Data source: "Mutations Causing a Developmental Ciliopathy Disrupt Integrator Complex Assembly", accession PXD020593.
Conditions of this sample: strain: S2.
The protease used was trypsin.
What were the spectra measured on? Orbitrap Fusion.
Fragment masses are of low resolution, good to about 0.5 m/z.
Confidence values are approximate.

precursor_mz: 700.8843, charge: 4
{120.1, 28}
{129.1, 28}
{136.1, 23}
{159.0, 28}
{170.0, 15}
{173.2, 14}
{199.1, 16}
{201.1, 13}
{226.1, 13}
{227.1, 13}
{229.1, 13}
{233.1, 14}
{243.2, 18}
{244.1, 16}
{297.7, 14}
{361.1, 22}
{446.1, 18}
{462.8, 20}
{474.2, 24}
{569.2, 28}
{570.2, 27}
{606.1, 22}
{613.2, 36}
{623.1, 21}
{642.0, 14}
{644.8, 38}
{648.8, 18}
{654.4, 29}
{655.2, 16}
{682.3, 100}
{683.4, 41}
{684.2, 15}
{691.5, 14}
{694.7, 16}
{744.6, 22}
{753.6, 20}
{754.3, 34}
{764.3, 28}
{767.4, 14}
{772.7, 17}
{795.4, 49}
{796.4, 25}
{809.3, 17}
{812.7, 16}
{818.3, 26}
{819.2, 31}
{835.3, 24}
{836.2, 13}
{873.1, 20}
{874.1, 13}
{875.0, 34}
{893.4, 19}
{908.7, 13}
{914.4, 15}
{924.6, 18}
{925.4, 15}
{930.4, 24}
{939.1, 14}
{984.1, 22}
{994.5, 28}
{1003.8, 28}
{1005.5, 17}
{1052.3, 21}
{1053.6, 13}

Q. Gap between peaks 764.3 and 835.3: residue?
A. Delta = 71.0; match: alanine (A) (residue mass 71.0).

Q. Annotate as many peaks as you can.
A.
462.8	b8++
569.2	b5+
606.1	y5+
644.8	y12-H2O++
682.3	b6+
683.4	b6+ isotope
691.5	b12++
754.3	y14++
764.3	y7+
767.4	a7+
795.4	b7+
796.4	b7+ isotope
818.3	y15++ or y8-NH3+
835.3	y8+
836.2	y8+ isotope
875.0	y16++
939.1	y17++

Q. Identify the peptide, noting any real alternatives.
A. RVELALIEQLESLEDKVASASMQLK - 0.99

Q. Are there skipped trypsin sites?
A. 2 in total, after R1 and K16.

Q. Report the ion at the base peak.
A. The m/z 682.3 peak is b6+, meaning the first 6 residues (RVELAL), charge 1+.